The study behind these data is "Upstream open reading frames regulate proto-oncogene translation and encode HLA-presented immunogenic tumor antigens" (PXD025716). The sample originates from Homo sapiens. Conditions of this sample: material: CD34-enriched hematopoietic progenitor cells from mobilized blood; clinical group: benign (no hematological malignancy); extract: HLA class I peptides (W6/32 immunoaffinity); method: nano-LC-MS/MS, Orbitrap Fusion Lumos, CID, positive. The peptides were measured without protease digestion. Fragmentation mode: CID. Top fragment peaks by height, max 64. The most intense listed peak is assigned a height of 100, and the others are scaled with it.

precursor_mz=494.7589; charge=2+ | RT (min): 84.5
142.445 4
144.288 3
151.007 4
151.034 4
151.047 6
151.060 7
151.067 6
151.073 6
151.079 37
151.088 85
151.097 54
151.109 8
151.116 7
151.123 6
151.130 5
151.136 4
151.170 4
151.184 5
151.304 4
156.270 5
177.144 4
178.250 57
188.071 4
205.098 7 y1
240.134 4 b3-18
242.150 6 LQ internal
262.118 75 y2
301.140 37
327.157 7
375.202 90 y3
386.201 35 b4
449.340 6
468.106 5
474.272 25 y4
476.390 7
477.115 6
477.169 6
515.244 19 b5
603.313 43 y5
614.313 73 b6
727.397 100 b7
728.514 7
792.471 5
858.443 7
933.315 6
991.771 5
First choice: GSLQEVIGW
How sure: secure
Could also be: none
Mods: none; Formula: C45H69N11O14; Calculated mass: 987.5025 Da; Intensity explained: 52%; Backbone bonds with an ion: 5 of 8; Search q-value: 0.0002; Protein: E3 ubiquitin-protein ligase HERC2 (HERC2, O95714); Position in protein: 420-428